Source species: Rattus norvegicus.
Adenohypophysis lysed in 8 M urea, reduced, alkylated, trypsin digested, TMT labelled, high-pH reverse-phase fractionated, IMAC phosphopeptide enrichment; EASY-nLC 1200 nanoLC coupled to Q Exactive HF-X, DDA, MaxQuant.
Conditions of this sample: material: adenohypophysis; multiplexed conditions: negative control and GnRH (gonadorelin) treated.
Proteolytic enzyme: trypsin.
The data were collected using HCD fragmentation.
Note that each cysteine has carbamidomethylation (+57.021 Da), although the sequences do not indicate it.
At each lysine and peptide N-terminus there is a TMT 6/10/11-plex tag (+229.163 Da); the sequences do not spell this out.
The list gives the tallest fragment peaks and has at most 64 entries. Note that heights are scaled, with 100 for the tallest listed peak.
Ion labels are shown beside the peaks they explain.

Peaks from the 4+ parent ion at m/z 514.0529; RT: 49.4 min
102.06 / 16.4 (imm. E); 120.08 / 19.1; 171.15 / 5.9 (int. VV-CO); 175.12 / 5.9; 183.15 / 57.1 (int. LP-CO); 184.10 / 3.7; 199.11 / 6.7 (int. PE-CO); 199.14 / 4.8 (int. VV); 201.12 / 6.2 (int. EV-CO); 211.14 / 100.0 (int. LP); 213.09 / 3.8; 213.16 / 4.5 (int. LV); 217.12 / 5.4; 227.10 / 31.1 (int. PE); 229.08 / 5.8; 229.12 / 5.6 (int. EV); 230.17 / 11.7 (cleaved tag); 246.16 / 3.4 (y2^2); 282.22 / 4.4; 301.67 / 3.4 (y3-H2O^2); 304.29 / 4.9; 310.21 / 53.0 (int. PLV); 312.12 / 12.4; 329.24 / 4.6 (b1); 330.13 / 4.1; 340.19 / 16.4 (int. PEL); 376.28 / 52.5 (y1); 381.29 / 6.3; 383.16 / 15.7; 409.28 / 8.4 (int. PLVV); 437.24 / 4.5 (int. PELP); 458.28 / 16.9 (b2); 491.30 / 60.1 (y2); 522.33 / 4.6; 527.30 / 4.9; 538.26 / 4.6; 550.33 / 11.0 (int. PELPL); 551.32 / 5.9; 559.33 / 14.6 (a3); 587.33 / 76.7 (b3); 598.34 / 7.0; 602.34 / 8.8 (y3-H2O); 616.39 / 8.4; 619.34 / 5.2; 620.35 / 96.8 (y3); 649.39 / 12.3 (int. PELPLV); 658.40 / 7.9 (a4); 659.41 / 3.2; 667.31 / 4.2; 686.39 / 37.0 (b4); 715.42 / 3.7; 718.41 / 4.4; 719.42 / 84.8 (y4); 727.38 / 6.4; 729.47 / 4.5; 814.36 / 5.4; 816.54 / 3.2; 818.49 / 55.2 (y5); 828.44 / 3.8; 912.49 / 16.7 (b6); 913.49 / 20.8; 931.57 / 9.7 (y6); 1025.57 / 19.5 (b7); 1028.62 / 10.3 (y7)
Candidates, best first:
1) VEEVPELPLVVEDK | secure
PTMs: only the fixed ones; Monoisotopic mass: 2052.1760 Da; Precursor error: +3.1 ppm; Intensity explained: 83%; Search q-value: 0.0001; Order taken from the database: P5-E6